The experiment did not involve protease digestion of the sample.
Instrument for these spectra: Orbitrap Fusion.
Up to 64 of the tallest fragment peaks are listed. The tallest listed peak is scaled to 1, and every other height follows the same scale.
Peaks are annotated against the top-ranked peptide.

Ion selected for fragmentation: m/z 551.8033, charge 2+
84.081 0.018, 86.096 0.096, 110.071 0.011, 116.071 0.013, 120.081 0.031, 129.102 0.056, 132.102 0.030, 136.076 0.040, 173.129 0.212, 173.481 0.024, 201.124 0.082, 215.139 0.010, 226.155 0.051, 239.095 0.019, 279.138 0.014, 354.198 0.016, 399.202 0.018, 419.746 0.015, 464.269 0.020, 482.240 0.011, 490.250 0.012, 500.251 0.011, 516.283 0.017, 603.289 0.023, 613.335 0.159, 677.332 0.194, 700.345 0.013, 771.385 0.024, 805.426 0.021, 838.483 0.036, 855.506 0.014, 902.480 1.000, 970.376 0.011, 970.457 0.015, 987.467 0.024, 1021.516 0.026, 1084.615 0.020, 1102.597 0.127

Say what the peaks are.
132.102 [y1 +L]; 279.138 [y2 +M[+15.9949]]; 677.332 [y6]; 805.426 [y7 +K]; 902.480 [y8 +P]; 201.124 [b2 +SL]; 215.139 [y2-CH4SO]; 516.283 [y5-CH4SO]; 613.335 [y6-CH4SO]; 838.483 [y8-CH4SO]; 173.129 [a2]; 1102.597 [parent]; 226.155 [int. PK]; 399.202 [int. PPFG]; 84.081 [imm(K-NH3)]; 86.096 [imm(L/I)]; 120.081 [imm(F)]

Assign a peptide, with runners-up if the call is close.
SLPKPPFGM[+15.9949]L
Posterior probability: 0.99
Other contenders: none

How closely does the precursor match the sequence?
Error in ppm: +2.5 (calculated m/z 551.8019).

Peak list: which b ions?
b2.

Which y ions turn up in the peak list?
y1, y2, y6, y7 and y8.

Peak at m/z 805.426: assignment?
The peak at m/z 805.426 belongs to y7, i.e. the last 7 residues (KPPFGML), charge 1+.